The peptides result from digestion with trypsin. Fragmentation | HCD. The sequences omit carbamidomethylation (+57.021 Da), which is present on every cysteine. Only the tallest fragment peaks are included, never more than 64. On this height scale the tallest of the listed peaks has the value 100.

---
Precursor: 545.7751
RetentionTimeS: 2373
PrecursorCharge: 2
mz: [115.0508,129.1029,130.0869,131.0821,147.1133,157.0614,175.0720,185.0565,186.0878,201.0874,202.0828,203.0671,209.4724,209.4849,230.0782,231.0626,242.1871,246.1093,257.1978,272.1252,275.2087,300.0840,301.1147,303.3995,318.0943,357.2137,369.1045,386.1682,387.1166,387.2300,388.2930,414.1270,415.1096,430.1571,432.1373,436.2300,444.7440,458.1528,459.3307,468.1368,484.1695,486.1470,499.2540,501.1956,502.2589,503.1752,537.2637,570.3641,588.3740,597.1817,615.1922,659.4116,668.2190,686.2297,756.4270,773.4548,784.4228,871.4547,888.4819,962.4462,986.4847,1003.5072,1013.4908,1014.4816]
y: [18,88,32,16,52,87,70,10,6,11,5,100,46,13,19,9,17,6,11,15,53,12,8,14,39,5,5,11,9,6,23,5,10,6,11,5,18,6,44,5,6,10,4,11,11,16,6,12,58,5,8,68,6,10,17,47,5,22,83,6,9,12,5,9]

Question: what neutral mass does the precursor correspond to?
Computed: 1089.536 Da. Method: (m/z − 1.00728) × 2.

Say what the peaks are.
129.1029 -> y1-H2O, 130.0869 -> y1-NH3, 147.1133 -> y1, 175.0720 -> a2, 185.0565 -> b2-H2O, 186.0878 -> int NA, 201.0874 -> int AE, 202.0828 -> int DN-CO, 203.0671 -> b2, 230.0782 -> int DN, 231.0626 -> int DD, 242.1871 -> int LK, 257.1978 -> y2-H2O, 272.1252 -> int AEA, 275.2087 -> y2, 300.0840 -> b3-H2O, 301.1147 -> int DNA, 318.0943 -> b3, 386.1682 -> int NAEA, 387.2300 -> y7++, 388.2930 -> y3, 414.1270 -> b4-H2O, 415.1096 -> b4-NH3, 430.1571 -> int DNAE, 432.1373 -> b4, 436.2300 -> y8-NH3++, 444.7440 -> y8++, 459.3307 -> y4, 486.1470 -> b5-NH3, 502.2589 -> y9++, 503.1752 -> b5, 537.2637 -> p-NH3++, 570.3641 -> y5-H2O, 588.3740 -> y5, 615.1922 -> b6-NH3, 659.4116 -> y6, 686.2297 -> b7-NH3, 756.4270 -> y7-NH3, 773.4548 -> y7, 871.4547 -> y8-NH3, 888.4819 -> y8, 986.4847 -> y9-NH3, 1003.5072 -> y9

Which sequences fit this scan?
SDDNAEALKK
Probability correct: 0.99
Lower-ranked matches: none